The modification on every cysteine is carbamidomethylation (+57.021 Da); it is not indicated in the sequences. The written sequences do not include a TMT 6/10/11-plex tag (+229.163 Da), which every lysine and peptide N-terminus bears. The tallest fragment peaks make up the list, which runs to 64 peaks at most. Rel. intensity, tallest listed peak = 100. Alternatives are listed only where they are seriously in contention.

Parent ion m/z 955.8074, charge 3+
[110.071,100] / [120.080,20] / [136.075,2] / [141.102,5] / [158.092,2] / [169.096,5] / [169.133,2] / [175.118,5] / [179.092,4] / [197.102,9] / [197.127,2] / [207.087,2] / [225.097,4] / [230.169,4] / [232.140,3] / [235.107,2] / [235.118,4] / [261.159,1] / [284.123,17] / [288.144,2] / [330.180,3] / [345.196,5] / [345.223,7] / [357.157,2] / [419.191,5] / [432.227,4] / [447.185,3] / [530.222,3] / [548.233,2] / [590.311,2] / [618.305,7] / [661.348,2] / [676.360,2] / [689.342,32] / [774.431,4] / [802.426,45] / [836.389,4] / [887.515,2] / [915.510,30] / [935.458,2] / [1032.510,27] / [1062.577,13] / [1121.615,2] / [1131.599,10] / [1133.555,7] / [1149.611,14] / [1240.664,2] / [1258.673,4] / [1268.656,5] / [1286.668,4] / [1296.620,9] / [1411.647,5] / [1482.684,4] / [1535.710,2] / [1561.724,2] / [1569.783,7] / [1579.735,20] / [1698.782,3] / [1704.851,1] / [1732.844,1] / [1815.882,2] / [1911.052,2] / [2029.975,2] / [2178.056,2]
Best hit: DSWAILFSHPADYTPVCTTELGR
Confidence in the match: 99%
Formula: C126[13C]4H194N31[15N]O39S
Calculated mass: 2864.4006 Da
Precursor error: -0.1 ppm
Matched intensity: 95%
Bond coverage: 20 of 22
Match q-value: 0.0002
Protein: Thioredoxin domain-containing protein (NEMVEDRAFT_v1g234225, A7RMT9)
Protein positions: 28-50
Species: Nematostella vectensis
Order not shown by the fragments: T18-E20
Assigned peaks: imm H 110.071; imm F 120.080; imm Y 136.075; int(PA-28) 141.102; y1-17 158.092; int(PA) 169.096; int(PV-28) 169.133; y1 175.118; int(SH-28) 197.102; int(PV) 197.127; int(SH-18) 207.087; int(SH) 225.097; whole tag 230.169; y2 232.140; int(FS) 235.107; int(HP) 235.118; int(LF) 261.159; int(PAD) 284.123; b1 345.196; y3 345.223; int(PVC) 357.157; b2 432.227; int(PADY) 447.185; int(PADYT) 548.233; a3 590.311; b3 618.305; a4 661.348; y6 676.360; b4 689.342; a5 774.431; b5 802.426; y7 836.389; a6 887.515; b6 915.510; y8 935.458; y9 1032.510; b7 1062.577; a8 1121.615; b8-18 1131.599; y10 1133.555; b8 1149.611; a9 1258.673; b9-18 1268.656; b9 1286.668; y11 1296.620; y12 1411.647; y13 1482.684; y14-18 1561.724; b12 1569.783; y14 1579.735; y15-18 1698.782; a13 1704.851; b13 1732.844; b14-18 1815.882

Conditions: Taxon: Nematostella vectensis. The protease used was trypsin. Analysis was carried out on Q Exactive.